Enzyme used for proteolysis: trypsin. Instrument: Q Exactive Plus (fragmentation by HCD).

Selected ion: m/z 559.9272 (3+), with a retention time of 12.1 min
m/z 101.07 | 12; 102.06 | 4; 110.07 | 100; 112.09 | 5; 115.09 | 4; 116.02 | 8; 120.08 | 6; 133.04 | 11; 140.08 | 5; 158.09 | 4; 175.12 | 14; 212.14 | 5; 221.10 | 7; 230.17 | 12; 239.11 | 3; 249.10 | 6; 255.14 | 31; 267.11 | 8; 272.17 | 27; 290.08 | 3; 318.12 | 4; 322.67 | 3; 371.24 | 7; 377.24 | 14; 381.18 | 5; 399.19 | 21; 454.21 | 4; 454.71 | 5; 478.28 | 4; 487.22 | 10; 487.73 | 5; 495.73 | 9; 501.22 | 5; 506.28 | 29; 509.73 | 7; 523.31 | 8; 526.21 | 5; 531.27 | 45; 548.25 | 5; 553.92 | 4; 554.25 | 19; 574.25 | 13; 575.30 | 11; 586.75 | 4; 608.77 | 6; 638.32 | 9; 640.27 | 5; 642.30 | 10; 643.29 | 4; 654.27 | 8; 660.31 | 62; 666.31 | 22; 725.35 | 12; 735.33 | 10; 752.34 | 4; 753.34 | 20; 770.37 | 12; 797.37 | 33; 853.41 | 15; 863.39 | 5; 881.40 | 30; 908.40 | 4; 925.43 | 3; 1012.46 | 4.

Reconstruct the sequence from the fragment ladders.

Converting the precursor at m/z 559.9272 (3+) to neutral mass gives 1676.760 Da.

Starting from water plus a proton (19.018), the y series reads from the C-terminus:
y1 175.12: +156.10 = R
y2 272.17: +97.05 = P
y3 371.24: +99.07 = V
y4 531.27: +160.03 = C(+57.02)
y5 660.31: +129.04 = E
y6 797.37: +137.06 = H
y7 925.43: +128.06 = Q
y8 1012.46: +87.03 = S
What is left from the last y ion to MH+: 665.31 = a gap that this step does not resolve

We read the b series from the N-terminus, starting from a proton (1.007):
b1 377.24: +376.23 = F with the terminal +229.16
b2 506.28: +129.04 = E
b3 666.31: +160.03 = C(+57.02)
b4 753.34: +87.03 = S
b5 881.40: +128.06 = Q

The peptide that matches is (tmt)-FEC(cam)SQHEC(cam)VPR, with a calculated mass of 1676.760 Da.

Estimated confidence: 99%
Peak assignments:
101.07  immonium Q
102.06  immonium E
110.07  immonium H
112.09  immonium R-17
120.08  immonium F
133.04  immonium C(cam)
158.09  y1-17
175.12  y1
230.17  cleaved tag
239.11  internal-HE-28
249.10  internal-HE-18
255.14  y2-17
267.11  internal-HE
272.17  y2
290.08  internal-EC(cam)
371.24  y3
377.24  b1
399.19  y6^2
454.21  y7-18^2
454.71  y7-17^2
478.28  a2
501.22  b6-17^2
506.28  b2
509.73  b6^2
526.21  internal-HEC(cam)V
531.27  y4
553.92  precursor-18^3
554.25  precursor-17^3
574.25  b7^2
586.75  y9^2
638.32  a3
642.30  y5-18
643.29  y5-17
654.27  b8^2
660.31  y5
666.31  b3
725.35  a4
735.33  b4-18
753.34  b4
797.37  y6
853.41  a5
863.39  b5-18
881.40  b5
908.40  y7-17
925.43  y7
1012.46  y8